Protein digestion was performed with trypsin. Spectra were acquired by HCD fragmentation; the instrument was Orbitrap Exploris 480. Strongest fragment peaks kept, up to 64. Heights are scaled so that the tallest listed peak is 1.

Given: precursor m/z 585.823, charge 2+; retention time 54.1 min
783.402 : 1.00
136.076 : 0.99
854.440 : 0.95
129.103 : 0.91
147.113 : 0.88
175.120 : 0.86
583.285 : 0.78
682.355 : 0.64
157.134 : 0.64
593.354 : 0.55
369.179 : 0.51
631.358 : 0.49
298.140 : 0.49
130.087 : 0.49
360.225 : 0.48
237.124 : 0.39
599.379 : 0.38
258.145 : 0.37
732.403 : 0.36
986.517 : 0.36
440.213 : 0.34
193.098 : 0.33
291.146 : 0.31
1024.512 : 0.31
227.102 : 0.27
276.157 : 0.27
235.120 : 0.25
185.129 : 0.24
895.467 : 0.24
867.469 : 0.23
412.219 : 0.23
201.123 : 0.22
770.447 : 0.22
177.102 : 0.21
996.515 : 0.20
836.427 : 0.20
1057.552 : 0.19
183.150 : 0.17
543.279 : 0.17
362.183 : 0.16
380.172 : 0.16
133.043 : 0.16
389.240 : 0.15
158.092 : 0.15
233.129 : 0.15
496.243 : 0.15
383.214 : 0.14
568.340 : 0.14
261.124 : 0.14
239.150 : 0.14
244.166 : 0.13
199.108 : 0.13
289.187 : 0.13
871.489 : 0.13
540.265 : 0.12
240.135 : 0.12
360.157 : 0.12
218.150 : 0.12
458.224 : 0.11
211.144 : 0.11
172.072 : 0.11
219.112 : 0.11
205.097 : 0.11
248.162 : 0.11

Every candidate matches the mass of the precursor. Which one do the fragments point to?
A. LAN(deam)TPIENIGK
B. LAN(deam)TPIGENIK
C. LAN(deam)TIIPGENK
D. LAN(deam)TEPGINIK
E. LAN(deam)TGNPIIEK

Answer E: LAN(deam)TGNPIIEK. The b and y ion matches total 8 for A, 7 for B, 7 for C, 7 for D and 10 for E.

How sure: 99%
Marked peaks: [(129.103, "y1-H2O"), (130.087, "y1-NH3"), (147.113, "y1"), (157.134, "a2"), (185.129, "b2"), (258.145, "y2-H2O"), (276.157, "y2"), (389.240, "y3"), (440.213, "b5-H2O"), (458.224, "b5"), (599.379, "y5"), (770.447, "y7"), (871.489, "y8"), (986.517, "y9"), (1057.552, "y10")]